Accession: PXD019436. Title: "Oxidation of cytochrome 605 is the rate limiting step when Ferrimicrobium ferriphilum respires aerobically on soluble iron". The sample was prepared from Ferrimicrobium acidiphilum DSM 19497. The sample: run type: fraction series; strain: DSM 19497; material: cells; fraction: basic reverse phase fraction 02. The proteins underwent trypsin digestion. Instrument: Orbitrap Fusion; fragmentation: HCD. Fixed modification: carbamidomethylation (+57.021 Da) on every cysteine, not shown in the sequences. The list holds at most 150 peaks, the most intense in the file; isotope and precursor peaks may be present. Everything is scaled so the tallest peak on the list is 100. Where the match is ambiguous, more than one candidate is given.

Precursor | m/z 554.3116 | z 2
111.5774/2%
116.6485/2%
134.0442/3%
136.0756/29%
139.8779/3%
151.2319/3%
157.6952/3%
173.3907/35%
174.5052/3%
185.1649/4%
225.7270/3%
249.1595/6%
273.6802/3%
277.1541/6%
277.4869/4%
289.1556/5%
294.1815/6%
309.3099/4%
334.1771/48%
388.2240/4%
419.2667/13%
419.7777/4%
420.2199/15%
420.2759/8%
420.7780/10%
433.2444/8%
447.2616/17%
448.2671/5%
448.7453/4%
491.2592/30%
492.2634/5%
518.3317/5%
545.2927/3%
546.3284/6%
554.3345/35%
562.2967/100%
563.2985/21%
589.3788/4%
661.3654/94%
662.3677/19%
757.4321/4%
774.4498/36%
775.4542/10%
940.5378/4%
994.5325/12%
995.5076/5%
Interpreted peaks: {"562.2967": "y6", "661.3654": "y7", "334.1771": "b3", "774.4498": "y8", "491.2592": "y5", "136.0756": "Imm-Y", "563.2985": "y6 isotope", "662.3677": "y7 isotope", "447.2616": "b4", "420.2199": "y4", "419.2667": "a4", "994.5325": "y10", "775.4542": "y8 isotope", "433.2444": "int. GYLV", "546.3284": "b5", "249.1595": "int. YL-CO", "277.1541": "int. YL", "492.2634": "y5 isotope", "518.3317": "a5", "448.2671": "b4 isotope", "757.4321": "b8-H2O"}
Peptide matches:
- LGYLVAASTGR (99%)
Theoretical neutral mass: 1106.6084 Da
Error: +0.2 ppm
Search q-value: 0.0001
Species: Ferrimicrobium acidiphilum